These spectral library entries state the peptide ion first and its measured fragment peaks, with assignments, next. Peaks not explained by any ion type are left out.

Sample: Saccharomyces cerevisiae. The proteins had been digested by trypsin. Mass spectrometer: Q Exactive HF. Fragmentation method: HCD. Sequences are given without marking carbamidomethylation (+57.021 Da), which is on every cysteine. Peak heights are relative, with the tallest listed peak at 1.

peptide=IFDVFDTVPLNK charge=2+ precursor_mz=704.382
120.081|0.44 (imm. F)
129.102|0.15 (y(1)-H2O+)
147.113|0.07 (y(1)+)
183.149|0.09 (PL-CO internal)
201.123|0.07 (TV internal)
211.144|0.11 (PL internal)
228.134|0.05 (LN internal)
233.165|0.50 (a(2)+)
244.131|0.06 (y(2)-NH3+)
261.158|0.39 (b(2)+)
263.102|0.11 (FD internal)
325.187|0.12 (PLN internal)
346.139|0.06 (FDT-H2O internal)
362.173|0.10 (FDV internal)
364.151|0.05 (FDT internal)
374.240|0.05 (y(3)+)
376.187|0.48 (b(3)+)
453.283|0.06 (y(4)-H2O+)
454.267|0.10 (y(4)-NH3+)
471.293|1.00 (y(4)+)
671.409|0.06 (y(6)+)
786.438|0.09 (y(7)+)
933.505|0.13 (y(8)+)
1147.600|0.07 (b(10)+)
How sure: 99%

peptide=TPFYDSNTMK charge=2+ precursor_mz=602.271
120.081|0.56 (imm. F)
129.102|0.34 (y(1)-H2O+)
130.087|0.19 (y(1)-NH3+)
136.076|0.27 (imm. Y)
147.113|0.31 (y(1)+)
171.113|0.46 (a(2)+)
199.108|0.27 (b(2)+)
217.133|0.42 (PF-CO internal)
245.129|0.20 (PF internal)
278.152|0.12 (y(2)+)
346.176|0.13 (b(3)+)
379.201|0.10 (y(3)+)
523.217|0.08 (PFYD internal)
551.747|0.36 (y(9)++)
580.276|0.31 (y(5)+)
695.304|0.52 (y(6)+)
711.305|0.07 (b(6)+)
840.357|0.07 (y(7)-H2O+)
858.365|1.00 (y(7)+)
987.421|0.07 (y(8)-H2O+)
1005.435|0.89 (y(8)+)
1102.492|0.09 (y(9)+)
How sure: 99%